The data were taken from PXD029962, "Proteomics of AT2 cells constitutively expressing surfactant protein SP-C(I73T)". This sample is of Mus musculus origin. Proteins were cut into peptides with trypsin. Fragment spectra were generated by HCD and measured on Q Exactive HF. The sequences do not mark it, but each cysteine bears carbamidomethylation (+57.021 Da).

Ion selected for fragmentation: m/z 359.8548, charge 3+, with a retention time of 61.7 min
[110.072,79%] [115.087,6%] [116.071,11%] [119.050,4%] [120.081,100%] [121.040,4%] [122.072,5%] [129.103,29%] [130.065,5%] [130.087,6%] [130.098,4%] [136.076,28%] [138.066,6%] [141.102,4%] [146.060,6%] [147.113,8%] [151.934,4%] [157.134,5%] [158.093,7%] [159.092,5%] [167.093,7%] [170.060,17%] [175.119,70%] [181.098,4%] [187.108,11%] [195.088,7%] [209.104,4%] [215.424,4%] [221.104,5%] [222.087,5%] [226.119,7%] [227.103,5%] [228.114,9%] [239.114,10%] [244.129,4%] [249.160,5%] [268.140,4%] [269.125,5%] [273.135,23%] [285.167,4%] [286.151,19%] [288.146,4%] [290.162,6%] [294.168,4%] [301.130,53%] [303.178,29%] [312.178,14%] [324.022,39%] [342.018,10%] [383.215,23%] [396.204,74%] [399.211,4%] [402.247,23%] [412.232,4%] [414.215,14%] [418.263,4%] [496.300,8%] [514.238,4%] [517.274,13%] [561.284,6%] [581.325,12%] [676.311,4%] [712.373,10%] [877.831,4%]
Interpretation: HYLFDVQR
Certainty: 99%
Molecular formula: C50H72N14O13; Theoretical neutral mass: 1076.5403 Da; Intensity explained: 60%; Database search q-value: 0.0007; Organism: Mus musculus; Residues whose order the peaks leave open: H1-Y2
Assignments:
ion	m/z
y(1)	175.119
y(2)	303.178
y(3)	402.247
y(4)	517.274
b(2)	301.130
b(3)	414.215
b(4)	561.284
b(5)	676.311
y(1)-NH3	158.093
y(2)-H2O	285.167
y(2)-NH3	286.151
b(3)-H2O	396.204
a(2)	273.135
imm H	110.072
imm F	120.081
imm Y	136.076